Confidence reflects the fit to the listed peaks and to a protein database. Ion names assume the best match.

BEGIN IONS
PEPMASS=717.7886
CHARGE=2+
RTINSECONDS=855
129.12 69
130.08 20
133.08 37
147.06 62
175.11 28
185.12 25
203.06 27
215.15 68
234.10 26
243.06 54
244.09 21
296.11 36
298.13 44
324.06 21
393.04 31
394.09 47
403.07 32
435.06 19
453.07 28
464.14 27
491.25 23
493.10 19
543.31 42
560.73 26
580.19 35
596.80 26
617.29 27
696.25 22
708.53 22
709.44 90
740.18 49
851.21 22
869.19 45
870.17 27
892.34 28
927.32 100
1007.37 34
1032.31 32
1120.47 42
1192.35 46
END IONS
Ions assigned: y1-H2O+ (129.12); y1+ (147.06); a2+ (215.15); y2+ (234.10); b2+ (243.06); y3+ (394.09); b3+ (403.07); y7++ (435.06); y4+ (493.10); y5+ (580.19); y9++ (596.80); p-H2O++ (708.53); y6+ (740.18); y7-H2O+ (851.21); y7+ (869.19); y7+ isotope (870.17); y8+ (1032.31); y9+ (1192.35)
Match: LEC(+57.02)YEC(+57.02)SVC(+57.02)SK (prob. 0.99)
Mass error: +0.1 ppm
Share of listed intensity explained: 47%
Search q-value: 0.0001
Neutral mass: 1433.563 Da
Residues the ladder does not order: L1-E2

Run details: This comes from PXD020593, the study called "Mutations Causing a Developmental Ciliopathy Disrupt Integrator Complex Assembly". The study's record names Drosophila melanogaster and Homo sapiens. Sample details: strain: S2. Proteins were digested with trypsin. Run on Orbitrap Fusion. MS2 resolution: low (0.5 m/z tolerance).